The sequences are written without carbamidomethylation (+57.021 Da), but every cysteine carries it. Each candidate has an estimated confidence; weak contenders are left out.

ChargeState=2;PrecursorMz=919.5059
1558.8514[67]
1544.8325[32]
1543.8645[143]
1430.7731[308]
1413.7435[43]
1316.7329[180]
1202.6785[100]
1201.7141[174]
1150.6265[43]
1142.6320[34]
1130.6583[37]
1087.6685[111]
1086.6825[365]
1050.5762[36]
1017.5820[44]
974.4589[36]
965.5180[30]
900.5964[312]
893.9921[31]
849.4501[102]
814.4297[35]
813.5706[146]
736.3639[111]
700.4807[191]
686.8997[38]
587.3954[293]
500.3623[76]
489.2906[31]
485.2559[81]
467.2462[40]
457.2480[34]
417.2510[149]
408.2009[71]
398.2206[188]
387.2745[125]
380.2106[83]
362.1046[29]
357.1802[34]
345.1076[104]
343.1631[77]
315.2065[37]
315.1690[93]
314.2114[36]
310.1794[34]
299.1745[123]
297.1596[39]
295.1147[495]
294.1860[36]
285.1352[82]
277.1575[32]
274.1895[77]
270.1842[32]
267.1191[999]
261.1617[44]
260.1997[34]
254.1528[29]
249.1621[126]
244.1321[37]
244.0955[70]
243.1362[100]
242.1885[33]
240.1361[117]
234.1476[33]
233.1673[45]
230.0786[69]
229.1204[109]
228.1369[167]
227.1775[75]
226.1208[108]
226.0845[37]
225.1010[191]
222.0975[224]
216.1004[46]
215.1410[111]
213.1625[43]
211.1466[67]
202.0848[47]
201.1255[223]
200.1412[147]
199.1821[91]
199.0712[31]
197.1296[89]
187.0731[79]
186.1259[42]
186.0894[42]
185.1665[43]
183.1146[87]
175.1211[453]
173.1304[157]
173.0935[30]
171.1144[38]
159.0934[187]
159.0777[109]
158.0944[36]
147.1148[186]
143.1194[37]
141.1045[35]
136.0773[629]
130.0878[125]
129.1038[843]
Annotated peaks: none made
Call: unassigned
Precursor neutral mass: 1836.997 Da

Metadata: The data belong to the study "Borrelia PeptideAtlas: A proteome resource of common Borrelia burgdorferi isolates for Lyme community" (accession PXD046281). The sample was obtained from Borreliella burgdorferi. Sample conditions: strain: B31; time: stationary phase; method: Q Exactive.